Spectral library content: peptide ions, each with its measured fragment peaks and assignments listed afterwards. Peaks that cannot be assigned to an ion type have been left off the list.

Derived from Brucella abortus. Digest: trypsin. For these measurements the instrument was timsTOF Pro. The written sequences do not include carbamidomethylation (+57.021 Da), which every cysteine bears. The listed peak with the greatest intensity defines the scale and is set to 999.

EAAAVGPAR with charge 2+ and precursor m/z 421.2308
226.119 56 GPA internal
325.150 103 b4-H2O
326.181 100 y3-NH3
343.205 70 y3
382.219 18 y4-H2O
383.203 205 y4-NH3
400.230 999 y4
482.271 183 y5-NH3
499.298 830 y5
570.336 756 y6
641.373 722 y7
712.410 81 y8
Est. probability: 99%

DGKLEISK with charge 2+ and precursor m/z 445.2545
215.140 51 LE-CO internal
216.135 33 y2-H2O
217.119 41 y2-NH3
234.145 205 y2
243.132 41 LE internal
283.139 174 b3-H2O
301.148 128 b3
347.228 251 y3
356.218 93 LEI internal
359.229 35 y6²⁺
378.734 53 y7-H2O²⁺
396.224 317 b4-H2O
414.237 271 b4
458.259 106 y4-H2O
476.271 416 y4
525.269 140 b5-H2O
543.278 502 b5
571.347 54 y5-H2O
589.356 999 y5
628.368 173 a6
656.362 255 b6
700.429 108 y6-NH3
717.452 58 y6
725.378 33 b7-H2O
726.365 33 b7-NH3
743.391 34 b7
774.473 443 y7
889.500 896 prec
Est. probability: 99%